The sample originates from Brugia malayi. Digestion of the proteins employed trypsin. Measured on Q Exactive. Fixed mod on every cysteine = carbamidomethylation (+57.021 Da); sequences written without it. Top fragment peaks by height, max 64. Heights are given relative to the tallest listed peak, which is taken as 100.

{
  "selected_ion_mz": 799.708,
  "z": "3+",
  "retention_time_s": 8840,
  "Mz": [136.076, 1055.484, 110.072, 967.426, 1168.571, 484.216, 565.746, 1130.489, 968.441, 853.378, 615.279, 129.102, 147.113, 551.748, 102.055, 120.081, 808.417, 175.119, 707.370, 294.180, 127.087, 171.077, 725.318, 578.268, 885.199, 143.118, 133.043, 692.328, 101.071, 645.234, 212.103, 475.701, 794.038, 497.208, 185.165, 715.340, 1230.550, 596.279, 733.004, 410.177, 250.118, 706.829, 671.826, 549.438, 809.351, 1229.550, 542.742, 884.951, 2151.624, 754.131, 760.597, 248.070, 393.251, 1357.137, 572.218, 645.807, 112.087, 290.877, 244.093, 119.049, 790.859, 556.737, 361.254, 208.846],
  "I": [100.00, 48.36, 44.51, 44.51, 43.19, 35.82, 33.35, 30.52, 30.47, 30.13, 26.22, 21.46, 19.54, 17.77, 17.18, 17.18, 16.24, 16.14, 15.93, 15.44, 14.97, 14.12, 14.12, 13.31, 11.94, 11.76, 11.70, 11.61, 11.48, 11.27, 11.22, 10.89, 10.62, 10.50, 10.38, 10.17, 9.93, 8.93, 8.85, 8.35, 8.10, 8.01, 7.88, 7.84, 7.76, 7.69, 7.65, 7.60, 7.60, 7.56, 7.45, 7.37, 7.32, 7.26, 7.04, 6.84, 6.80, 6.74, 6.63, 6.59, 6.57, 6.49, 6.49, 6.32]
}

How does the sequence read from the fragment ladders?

A neutral mass of 2396.102 Da follows from the precursor at m/z 799.708 with charge 3+.

We read the y series from the C-terminus, starting from water plus a proton (19.018):
y1 147.113: +128.095 = K
y2 294.180: +147.067 = F
y3 393.251: +99.071 = V
y? 707.370: +314.119 = maybe Q + W; order not shown
y? 808.417: +101.047 = T
y? 968.441: +160.024 = C(+57.02)
y? 1055.484: +87.043 = S
y? 1168.571: +113.087 = L/I
Step from the final y ion to the whole peptide (MH+): 1228.54 = unidentified residues

Here is the b series, read from the N-terminus and starting from a proton (1.007):
b? 410.177: +409.170 = unidentified residues
b? 497.208: +87.031 = S
b? 596.279: +99.071 = V
b? 725.318: +129.039 = E
b? 853.378: +128.060 = Q
b? 967.426: +114.048 = N
b? 1130.489: +163.063 = Y
b? 1229.550: +99.061 = V

Putting the steps together: [gap 409.170]SVEQNYVLSCT[gap 314.119]VFK. This is not a full sequence. Any L could be I.

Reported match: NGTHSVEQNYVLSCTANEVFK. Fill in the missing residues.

409.170: NGTH, 409.171 by calculation
314.119: ANE, 314.123 by calculation
Peptide mass: 2396.107 Da (calculated).

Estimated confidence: 0.99
Assignments: 101.071 = Q immonium | 102.055 = E immonium | 110.072 = H immonium | 120.081 = F immonium | 129.102 = y1-H2O | 133.043 = C(cam) immonium | 136.076 = Y immonium | 147.113 = y1 | 244.093 = internal NE | 248.070 = internal SC | 294.180 = y2 | 393.251 = y3 | 410.177 = b4 | 475.701 = b9-NH3++ | 484.216 = b9++ | 497.208 = b5 | 556.737 = b10-H2O++ | 565.746 = b10++ | 578.268 = b6-H2O | 596.279 = b6 | 615.279 = b11++ | 671.826 = b12++ | 706.829 = b13-NH3++ | 707.370 = y6 | 715.340 = b13++ | 725.318 = b7 | 794.038 = p-NH3+++ | 808.417 = y7 | 853.378 = b8 | 967.426 = b9 | 968.441 = y8 | 1055.484 = y9 | 1130.489 = b10 | 1168.571 = y10 | 1229.550 = b11 | 1230.550 = b11 iso1